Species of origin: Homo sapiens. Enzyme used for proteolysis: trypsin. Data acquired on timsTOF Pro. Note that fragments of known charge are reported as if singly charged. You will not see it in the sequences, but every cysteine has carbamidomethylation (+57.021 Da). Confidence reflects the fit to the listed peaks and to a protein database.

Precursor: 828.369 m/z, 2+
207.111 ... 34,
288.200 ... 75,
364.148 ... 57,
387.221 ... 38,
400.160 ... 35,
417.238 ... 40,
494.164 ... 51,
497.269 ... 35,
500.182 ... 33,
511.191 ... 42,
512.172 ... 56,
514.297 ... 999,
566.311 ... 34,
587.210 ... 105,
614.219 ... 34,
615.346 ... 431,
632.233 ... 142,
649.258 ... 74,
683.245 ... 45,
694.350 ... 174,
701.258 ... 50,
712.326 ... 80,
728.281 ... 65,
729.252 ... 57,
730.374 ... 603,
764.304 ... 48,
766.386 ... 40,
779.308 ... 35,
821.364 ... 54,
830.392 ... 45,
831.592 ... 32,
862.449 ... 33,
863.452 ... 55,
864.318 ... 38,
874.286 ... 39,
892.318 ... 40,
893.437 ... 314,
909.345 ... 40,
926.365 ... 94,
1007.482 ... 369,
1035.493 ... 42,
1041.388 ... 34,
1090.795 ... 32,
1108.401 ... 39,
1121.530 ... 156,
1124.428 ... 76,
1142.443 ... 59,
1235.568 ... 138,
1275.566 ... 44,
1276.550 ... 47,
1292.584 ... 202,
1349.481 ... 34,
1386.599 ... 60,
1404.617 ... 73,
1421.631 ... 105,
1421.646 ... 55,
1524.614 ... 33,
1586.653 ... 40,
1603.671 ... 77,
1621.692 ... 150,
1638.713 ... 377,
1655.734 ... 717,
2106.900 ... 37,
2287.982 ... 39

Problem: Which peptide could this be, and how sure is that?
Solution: SFEGNNNYDTPELR, probability 99%

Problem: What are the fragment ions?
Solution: a2 207.111; y2 288.200; b3 364.148; internal-GNNN 400.160; y4-NH3 497.269; y4 514.297; y5 615.346; b6-NH3 632.233; b6 649.258; y6 730.374; y7 893.437; b8-NH3 909.345; b8 926.365; y8 1007.482; b9 1041.388; y9 1121.530; b10-H2O 1124.428; b10 1142.443; y10 1235.568; y11-NH3 1275.566; y11 1292.584; y12-NH3 1404.617; y12 1421.631; precursor 1655.734

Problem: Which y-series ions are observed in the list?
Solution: y2, y4, y5, y6, y7, y8, y9, y10, y11 and y12.

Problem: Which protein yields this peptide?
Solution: Neuropilin-1 (NRP1, O14786), residues 539 to 552.